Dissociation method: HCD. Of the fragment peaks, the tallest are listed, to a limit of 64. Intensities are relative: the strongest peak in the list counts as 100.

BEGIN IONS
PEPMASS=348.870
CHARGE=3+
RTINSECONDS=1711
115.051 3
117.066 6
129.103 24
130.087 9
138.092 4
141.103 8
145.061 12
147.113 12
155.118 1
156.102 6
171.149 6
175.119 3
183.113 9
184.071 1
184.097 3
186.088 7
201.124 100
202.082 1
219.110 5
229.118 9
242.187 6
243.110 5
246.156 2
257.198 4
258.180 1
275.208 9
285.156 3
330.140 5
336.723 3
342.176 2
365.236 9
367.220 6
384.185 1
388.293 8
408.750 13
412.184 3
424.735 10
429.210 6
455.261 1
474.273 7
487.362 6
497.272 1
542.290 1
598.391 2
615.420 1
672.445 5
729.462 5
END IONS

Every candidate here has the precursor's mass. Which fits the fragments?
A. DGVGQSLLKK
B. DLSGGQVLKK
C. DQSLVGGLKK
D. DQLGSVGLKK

The answer is B.

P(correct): 0.90
Peak annotations: 201.124 is a2, 129.103 is y1-H2O, 408.750 is y8++, 147.113 is y1, 145.061 is internal SG, 275.208 is y2, 229.118 is b2, 365.236 is y7++, 130.087 is y1-NH3, 388.293 is y3, 186.088 is internal GQ, 487.362 is y4, 117.066 is internal SG-CO, 242.187 is internal LK, 729.462 is y7, 243.110 is internal GGQ, 330.140 is internal SGGQ, 672.445 is y6, 257.198 is y2-H2O, 115.051 is internal GG, 336.723 is y6++, 285.156 is internal GQV, 412.184 is b5-H2O, 342.176 is internal GGQV, 598.391 is y5-NH3, 184.071 is internal SGG-H2O, 615.420 is y5, 202.082 is internal SGG, 258.180 is y2-NH3